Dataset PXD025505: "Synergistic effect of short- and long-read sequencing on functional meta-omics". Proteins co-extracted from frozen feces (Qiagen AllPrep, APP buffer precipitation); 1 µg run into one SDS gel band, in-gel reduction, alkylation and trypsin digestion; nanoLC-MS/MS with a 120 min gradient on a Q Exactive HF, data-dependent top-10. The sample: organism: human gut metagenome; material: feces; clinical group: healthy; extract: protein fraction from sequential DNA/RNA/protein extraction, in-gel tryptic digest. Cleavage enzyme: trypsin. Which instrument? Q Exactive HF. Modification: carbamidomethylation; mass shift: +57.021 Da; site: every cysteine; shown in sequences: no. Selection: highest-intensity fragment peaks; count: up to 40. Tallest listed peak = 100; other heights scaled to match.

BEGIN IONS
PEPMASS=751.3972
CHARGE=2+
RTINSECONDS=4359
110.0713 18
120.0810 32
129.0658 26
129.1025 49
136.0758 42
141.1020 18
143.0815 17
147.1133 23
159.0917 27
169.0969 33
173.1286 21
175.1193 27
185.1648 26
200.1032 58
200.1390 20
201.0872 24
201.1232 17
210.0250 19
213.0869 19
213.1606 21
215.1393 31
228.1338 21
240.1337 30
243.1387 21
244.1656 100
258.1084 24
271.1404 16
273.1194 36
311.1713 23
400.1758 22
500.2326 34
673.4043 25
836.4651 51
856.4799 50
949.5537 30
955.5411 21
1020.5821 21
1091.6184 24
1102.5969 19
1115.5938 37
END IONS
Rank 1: AAGAEFVGAEELIPK (high, 99%)
Formula: C68H108N16O22
Monoisotopic mass: 1500.7824 Da
Error: -1.7 ppm
Intensity explained: 39%
Backbone bonds with an ion: 8 of 14
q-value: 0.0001
Order not shown by the fragments: G8-I13
Identified fragments: F immonium (120.0810) | y1-H2O (129.1025) | b2 (143.0815) | y1 (147.1133) | b3 (200.1032) | internal VGA (228.1338) | y2 (244.1656) | internal GAE (258.1084) | b4 (271.1404) | b5 (400.1758) | y8 (856.4799) | y9 (955.5411) | y10 (1102.5969)